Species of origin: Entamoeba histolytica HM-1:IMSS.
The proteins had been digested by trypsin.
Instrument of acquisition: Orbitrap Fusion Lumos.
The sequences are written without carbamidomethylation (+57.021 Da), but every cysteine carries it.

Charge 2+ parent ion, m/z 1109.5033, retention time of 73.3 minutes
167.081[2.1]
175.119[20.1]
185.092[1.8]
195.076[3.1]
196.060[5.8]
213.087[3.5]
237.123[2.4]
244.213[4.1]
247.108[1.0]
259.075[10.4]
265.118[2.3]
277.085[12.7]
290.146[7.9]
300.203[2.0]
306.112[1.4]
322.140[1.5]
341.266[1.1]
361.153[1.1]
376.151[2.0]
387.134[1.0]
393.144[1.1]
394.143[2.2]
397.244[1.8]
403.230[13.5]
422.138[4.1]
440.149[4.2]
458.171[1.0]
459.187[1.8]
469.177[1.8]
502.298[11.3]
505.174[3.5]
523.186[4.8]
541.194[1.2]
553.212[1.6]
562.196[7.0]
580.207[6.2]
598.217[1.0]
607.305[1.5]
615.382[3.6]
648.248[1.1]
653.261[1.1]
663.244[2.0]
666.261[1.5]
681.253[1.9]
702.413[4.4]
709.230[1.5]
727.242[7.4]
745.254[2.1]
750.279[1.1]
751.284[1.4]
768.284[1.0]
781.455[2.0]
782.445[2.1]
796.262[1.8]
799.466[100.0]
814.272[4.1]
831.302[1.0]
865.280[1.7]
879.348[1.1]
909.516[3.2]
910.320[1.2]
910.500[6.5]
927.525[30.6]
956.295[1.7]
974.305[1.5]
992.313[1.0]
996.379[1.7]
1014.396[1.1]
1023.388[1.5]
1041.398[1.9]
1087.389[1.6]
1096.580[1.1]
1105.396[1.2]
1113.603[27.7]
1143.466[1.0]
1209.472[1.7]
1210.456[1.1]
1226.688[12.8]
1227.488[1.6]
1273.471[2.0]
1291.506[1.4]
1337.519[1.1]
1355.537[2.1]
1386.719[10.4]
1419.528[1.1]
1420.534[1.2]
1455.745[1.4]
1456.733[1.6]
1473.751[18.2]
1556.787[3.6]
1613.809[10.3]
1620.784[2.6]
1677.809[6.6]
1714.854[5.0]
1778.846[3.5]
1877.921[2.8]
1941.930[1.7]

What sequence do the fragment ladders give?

The neutral mass calculated from the precursor m/z 1109.5033 and charge 2+ is 2216.992 Da.

y series read C-terminus first; origin at water plus a proton (19.018):
y1 175.119: +156.101 = R
y2 290.146: +115.027 = D
y3 403.230: +113.084 = L/I
y4 502.298: +99.068 = V
y5 615.382: +113.084 = L/I
y6 702.413: +87.031 = S
y7 799.466: +97.053 = P
y8 927.525: +128.059 = Q
y9 1113.603: +186.078 = W
y10 1226.688: +113.085 = L/I
y11 1386.719: +160.031 = C(+57.02)
y12 1473.751: +87.032 = S
y13 1620.784: +147.033 = M(+15.99)
y14 1677.809: +57.025 = G
y15 1778.846: +101.037 = T
From the last y ion to the whole peptide (MH+): 439.15 = an unread stretch

Stepping through the b ions from the N-terminus, beginning from a proton (1.007):
b2 277.085: +276.078 = a gap that fits E + M(+15.99) (order open)
b3 440.149: +163.064 = Y
b4 541.194: +101.045 = T
b5 598.217: +57.023 = G
b6 745.254: +147.037 = M(+15.99)
b8 992.313: +247.059 = a gap that fits C(+57.02) + S (order open)
b9 1105.396: +113.083 = L/I
b11 1419.528: +314.132 = a gap that fits Q + W (order open)

That gives [gap 276.078]YTGM(ox)SCLWQPSLVLDR; these steps do not settle the rest. L is written for L/I.

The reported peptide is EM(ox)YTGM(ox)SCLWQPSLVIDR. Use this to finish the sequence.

EM(ox) weighs 276.078, for the gap of 276.078.
Whole peptide: calculated 2216.990 Da, measured 2216.992.

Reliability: almost certain, 99%
What each peak is: 167.08 PS-H2O internal; 175.12 y1; 185.09 PS internal; 213.09 b2-CH4SO; 237.12 YT-CO internal; 247.11 YT-H2O internal; 259.08 b2-H2O; 265.12 YT internal; 277.09 b2; 290.15 y2; 306.11 TGM(ox) internal; 322.14 YTG internal; 361.15 SCL internal; 376.15 b3-CH4SO; 393.14 TGM(ox)S internal; 397.24 PSLV internal; 403.23 y3; 422.14 b3-H2O; 440.15 b3; 469.18 M(ox)YTG internal; 502.30 y4; 523.19 b4-H2O; 541.19 b4; 580.21 b5-H2O; 598.22 b5; 615.38 y5; 681.25 b6-CH4SO; 702.41 y6; 727.24 b6-H2O; 745.25 b6; 768.28 b7-CH4SO; 781.46 y7-H2O; 782.45 y7-NH3; 799.47 y7; 814.27 b7-H2O; 909.52 y8-H2O; 910.50 y8-NH3; 927.53 y8; 974.31 b8-H2O; 992.31 b8; 1041.40 b9-CH4SO; 1087.39 b9-H2O; 1096.58 y9-NH3; 1105.40 b9; 1113.60 y9; 1226.69 y10; 1273.47 b10-H2O; 1355.54 b11-CH4SO; 1386.72 y11; 1419.53 b11; 1420.53 b11+i; 1455.75 y12-H2O; 1456.73 y12-NH3; 1473.75 y12; 1556.79 y13-CH4SO; 1613.81 y14-CH4SO; 1620.78 y13; 1677.81 y14; 1714.85 y15-CH4SO; 1778.85 y15; 1877.92 y16-CH4SO; 1941.93 y16